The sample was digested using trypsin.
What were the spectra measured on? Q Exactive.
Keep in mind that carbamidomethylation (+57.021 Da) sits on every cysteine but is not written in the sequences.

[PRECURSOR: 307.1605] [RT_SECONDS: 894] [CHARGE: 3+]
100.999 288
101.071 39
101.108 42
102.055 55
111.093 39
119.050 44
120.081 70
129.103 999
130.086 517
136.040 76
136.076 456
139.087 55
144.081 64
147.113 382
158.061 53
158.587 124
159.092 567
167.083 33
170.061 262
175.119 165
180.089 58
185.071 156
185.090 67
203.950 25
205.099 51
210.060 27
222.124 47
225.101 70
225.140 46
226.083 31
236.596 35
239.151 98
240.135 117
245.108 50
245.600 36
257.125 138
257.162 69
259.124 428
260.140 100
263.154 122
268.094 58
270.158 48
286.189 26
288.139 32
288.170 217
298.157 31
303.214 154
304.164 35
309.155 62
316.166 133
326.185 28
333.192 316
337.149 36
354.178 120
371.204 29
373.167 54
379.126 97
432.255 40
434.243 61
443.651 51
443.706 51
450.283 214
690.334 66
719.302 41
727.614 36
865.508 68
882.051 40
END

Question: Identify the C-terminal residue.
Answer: It is lysine (K).

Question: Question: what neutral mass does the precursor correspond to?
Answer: 918.460 Da, obtained as 3 × (m/z − 1.00728).

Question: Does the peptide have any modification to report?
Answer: No modification to report.

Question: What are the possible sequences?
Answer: KQNDTWK
Estimated confidence: confident
Alternative assignments: n/a

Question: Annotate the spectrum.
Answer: 101.07 is Q immonium | 101.11 is a1 | 129.10 is y1-H2O | 130.09 is y1-NH3 | 147.11 is y1 | 158.59 is y2-NH3++ | 159.09 is W immonium | 239.15 is b2-H2O | 240.14 is b2-NH3 | 257.16 is b2 | 316.17 is y2-NH3 | 333.19 is y2 | 354.18 is b3-NH3 | 371.20 is b3 | 434.24 is y3

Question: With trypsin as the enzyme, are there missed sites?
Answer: Missed cleavage count: 1; located after K1.